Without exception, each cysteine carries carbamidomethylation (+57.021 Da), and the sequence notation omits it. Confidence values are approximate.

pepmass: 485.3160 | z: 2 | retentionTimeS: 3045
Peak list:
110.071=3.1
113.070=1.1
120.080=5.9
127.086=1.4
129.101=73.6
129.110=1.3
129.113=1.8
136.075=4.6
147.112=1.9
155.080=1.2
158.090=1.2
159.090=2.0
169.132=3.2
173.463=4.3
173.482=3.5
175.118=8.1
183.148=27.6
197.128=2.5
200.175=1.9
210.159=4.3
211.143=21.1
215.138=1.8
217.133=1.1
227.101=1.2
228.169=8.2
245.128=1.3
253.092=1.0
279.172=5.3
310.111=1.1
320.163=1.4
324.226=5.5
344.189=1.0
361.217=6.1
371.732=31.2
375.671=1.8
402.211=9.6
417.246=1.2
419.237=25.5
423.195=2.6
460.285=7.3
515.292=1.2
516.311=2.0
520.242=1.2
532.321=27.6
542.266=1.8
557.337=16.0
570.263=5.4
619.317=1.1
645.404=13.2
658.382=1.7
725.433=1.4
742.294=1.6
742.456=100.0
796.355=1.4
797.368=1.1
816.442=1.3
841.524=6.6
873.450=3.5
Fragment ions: {"y1": 175.118, "y3": 419.237, "y4": 532.321, "y5": 645.404, "y6": 742.456, "y6^2+": 371.732, "y7": 841.524, "b2": 228.169, "y1-NH3": 158.090, "y3-NH3": 402.211, "y4-NH3": 515.292, "y6-NH3": 725.433, "b2-H2O": 210.159, "b2-NH3": 211.143, "a2": 200.175, "internal VP-CO": 169.132, "internal VP": 197.128, "internal PF-CO": 217.133, "internal PF": 245.128, "internal PII": 324.226, "imm(F)": 120.080, "imm(R)": 129.113}
Potential peptides:
1) KVPIIPFR	99%
Formula: C48H80N12O9
Mass error: +0.3 ppm
Share of listed intensity explained: 59%
Precursor neutral mass: 968.617 Da
Another precursor seems to contribute: LGHDFPETPVSVR [z=3] - y3 361.217, b4 423.195, y4 460.285, y5 557.337, b5 570.263, y6 658.382, b7 796.355

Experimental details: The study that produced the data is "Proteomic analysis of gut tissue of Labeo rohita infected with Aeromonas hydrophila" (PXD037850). The sample material stems from Labeo rohita. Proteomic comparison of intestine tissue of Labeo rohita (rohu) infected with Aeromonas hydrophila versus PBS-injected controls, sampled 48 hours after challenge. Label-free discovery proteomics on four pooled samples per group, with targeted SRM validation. Experimental condition: material: intestine tissue; treatment: vehicle (PBS injection); time: 48 hours post infection. Protease: trypsin. Instrument: Orbitrap Fusion; fragmentation: HCD.